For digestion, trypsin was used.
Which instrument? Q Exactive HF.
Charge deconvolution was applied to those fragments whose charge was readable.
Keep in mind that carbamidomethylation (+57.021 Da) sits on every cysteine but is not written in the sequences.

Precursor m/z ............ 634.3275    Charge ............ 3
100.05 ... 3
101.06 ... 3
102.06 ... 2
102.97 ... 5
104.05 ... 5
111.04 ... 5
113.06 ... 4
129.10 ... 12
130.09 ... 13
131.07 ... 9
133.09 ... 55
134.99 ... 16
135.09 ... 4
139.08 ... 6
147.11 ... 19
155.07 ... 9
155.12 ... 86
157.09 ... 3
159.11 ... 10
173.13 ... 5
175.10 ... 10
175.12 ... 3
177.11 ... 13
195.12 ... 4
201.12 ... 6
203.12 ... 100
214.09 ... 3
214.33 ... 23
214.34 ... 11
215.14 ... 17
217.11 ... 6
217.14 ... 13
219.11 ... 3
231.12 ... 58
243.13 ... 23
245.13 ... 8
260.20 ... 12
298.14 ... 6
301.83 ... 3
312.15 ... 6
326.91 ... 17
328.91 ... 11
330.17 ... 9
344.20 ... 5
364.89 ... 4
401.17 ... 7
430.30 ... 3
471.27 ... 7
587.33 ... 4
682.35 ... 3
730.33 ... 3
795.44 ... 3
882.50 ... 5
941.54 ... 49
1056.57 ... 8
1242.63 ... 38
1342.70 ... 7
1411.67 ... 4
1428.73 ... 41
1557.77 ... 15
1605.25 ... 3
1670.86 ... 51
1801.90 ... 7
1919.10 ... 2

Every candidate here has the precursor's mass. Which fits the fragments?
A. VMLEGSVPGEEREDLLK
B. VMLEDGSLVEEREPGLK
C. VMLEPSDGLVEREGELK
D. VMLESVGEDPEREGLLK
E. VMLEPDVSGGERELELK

D, i.e. VMLESVGEDPEREGLLK.

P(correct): 0.99
Identified fragments: 102.06 (E immonium), 104.05 (M immonium), 129.10 (y1-18), 130.09 (y1-17), 147.11 (y1), 203.12 (a2), 215.14 (int. LE-28), 217.14 (int. ML-28), 231.12 (b2), 243.13 (int. LE), 245.13 (int. ML), 260.20 (y2), 312.15 (int. LES-18), 330.17 (int. LES), 344.20 (b3), 401.17 (int. VGED), 430.30 (y4), 471.27 (y8^2+), 682.35 (int. PEREGL), 941.54 (y8), 1056.57 (y9), 1242.63 (y11), 1428.73 (y13), 1557.77 (y14), 1670.86 (y15), 1801.90 (y16)